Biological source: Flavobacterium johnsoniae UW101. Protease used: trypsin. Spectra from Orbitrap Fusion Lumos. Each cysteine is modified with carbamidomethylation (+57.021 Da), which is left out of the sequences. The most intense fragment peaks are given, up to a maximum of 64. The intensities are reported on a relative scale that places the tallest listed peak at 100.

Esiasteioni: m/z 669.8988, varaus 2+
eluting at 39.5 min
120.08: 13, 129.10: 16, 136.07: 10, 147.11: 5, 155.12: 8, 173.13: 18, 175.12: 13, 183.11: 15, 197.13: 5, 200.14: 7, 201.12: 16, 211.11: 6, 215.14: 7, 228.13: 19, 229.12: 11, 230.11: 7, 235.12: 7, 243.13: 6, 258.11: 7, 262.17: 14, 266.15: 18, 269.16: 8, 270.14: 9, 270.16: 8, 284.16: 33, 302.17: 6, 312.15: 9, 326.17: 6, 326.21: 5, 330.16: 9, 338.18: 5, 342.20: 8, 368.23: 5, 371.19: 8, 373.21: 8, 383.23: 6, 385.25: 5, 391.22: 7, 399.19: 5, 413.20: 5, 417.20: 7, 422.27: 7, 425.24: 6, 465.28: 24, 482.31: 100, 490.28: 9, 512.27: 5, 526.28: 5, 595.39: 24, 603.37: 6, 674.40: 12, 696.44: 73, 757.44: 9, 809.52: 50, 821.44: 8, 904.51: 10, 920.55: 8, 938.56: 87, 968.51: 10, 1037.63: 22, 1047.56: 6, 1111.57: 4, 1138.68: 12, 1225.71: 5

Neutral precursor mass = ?
1337.783 Da, the result of (m/z minus 1.00728) times 2.

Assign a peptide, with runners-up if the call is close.
1) LSTVEITLPPLR [99%]

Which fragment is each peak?
482.31 [y4], 938.56 [y8], 696.44 [y6], 809.52 [y7], 284.16 [b3-H2O], 465.28 [y4-NH3], 595.39 [y5], 1037.63 [y9], 173.13 [a2], 201.12 [b2], 183.11 [b2-H2O], 175.12 [y1], 1138.68 [y10], 229.12 [int VE], 330.16 [int TVE], 312.15 [int TVE-H2O], 920.55 [y8-H2O], 342.20 [int VEI], 417.20 [int STVE], 215.14 [int IT], 383.23 [b4-H2O], 302.17 [b3], 243.13 [int EI], 211.11 [int VE-H2O], 385.25 [y3], 1225.71 [y11], 512.27 [b5-H2O], 368.23 [y3-NH3], 197.13 [int IT-H2O]

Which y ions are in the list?
y1, y3, y4, y5, y6, y7, y8, y9, y10 and y11.